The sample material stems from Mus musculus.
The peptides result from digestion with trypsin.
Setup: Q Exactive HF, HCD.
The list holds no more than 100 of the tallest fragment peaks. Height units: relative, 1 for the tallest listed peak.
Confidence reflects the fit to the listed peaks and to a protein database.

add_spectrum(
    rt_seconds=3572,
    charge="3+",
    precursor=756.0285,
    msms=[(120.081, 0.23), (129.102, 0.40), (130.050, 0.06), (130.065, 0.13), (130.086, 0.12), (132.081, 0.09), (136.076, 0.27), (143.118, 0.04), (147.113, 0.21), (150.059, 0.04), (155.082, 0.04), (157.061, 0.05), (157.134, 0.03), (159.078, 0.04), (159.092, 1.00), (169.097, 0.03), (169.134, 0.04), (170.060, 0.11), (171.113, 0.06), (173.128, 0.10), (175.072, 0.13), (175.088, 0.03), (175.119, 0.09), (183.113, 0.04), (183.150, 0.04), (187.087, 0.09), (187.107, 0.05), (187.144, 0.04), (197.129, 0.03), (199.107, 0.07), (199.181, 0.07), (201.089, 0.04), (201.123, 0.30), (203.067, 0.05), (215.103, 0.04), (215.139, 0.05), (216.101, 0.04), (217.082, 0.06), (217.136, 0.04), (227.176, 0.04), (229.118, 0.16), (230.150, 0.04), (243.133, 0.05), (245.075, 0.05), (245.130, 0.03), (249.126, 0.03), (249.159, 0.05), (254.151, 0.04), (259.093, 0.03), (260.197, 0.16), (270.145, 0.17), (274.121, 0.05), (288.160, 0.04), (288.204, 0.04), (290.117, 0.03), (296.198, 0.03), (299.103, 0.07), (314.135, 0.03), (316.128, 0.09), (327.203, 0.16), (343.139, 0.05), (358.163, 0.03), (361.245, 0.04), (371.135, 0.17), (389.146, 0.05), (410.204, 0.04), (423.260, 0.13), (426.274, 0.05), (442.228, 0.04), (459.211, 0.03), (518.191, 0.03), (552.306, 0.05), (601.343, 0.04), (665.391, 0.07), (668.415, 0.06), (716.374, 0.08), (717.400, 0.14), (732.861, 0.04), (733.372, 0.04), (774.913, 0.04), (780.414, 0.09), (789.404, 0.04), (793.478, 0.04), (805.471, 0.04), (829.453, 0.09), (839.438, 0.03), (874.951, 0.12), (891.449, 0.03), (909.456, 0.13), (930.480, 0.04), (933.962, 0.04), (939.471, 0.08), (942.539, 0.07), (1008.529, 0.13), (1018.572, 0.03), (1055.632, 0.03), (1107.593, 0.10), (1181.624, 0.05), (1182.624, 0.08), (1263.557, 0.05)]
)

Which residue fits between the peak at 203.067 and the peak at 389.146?
gap=186.079; residue=tryptophan (W); residue mass=186.079

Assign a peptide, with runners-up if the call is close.
DSWEAEDPTKVVEDIEYLK - very strong, 99%

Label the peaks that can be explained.
129.102	y1-H2O
130.086	y1-NH3
136.076	Imm-Y
147.113	y1
159.092	Imm-W
171.113	internal PT-CO
175.072	a2
199.107	internal PT
201.089	internal EA
201.123	internal VE-CO
203.067	b2
215.139	internal IE-CO
217.082	internal ED-CO
229.118	internal VE
230.150	internal TK
243.133	internal IE
245.075	internal ED
260.197	y2
274.121	internal SW
314.135	internal DPT
316.128	internal WE
327.203	internal PTK
358.163	internal EDI
371.135	b3-H2O
389.146	b3
423.260	y3
426.274	internal PTKV
442.228	internal DPTK
518.191	b4
552.306	y4
665.391	y5
717.400	y12^2
774.913	y13^2
780.414	y6
839.438	y14^2
874.951	y15^2
891.449	y7-H2O
909.456	y7
939.471	y16^2
1008.529	y8
1107.593	y9